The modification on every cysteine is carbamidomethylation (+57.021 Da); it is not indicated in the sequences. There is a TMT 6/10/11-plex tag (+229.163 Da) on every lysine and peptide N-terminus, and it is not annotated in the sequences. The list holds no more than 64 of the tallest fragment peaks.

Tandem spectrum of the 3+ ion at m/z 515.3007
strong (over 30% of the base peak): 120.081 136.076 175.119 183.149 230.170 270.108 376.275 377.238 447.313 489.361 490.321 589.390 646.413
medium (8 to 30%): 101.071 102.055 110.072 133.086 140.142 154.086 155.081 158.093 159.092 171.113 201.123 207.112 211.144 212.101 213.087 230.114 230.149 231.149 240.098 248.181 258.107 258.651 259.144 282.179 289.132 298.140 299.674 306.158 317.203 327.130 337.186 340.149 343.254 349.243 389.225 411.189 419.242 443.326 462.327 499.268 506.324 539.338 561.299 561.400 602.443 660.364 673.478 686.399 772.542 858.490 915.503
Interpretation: FLVGPDGIPIMR 0.99
Modifications: only the fixed ones
Molecular formula: C69[13C]4H119N16[15N]O17S
Mass error: +0.5 ppm
Explained intensity: 44%
Bond coverage: 10 of 11
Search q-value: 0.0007
Organism: Canis lupus
Neutral mass: 1542.880 Da
Fragment assignments: 120.081 [Imm-F]; 158.093 [y1-NH3+]; 175.119 [y1+]; 230.170 [tag ion]; 258.651 [y4++]; 270.108 [internal GPD]; 289.132 [y2-NH3+]; 306.158 [y2+]; 327.130 [internal GPDG]; 349.243 [a1+]; 377.238 [b1+]; 419.242 [y3+]; 462.327 [a2+]; 490.321 [b2+]; 499.268 [y4-NH3+]; 561.400 [a3+]; 589.390 [b3+]; 646.413 [b4+]; 686.399 [y6+]; 858.490 [b6+]; 915.503 [b7+]

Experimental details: The sample is from Canis lupus familiaris. Sample details: material: cerebrospinal fluid; multiplexed groups: intervertebral disc herniation and healthy control, with pooled internal standard. Protein cleavage by trypsin. Which instrument? Q Exactive Plus.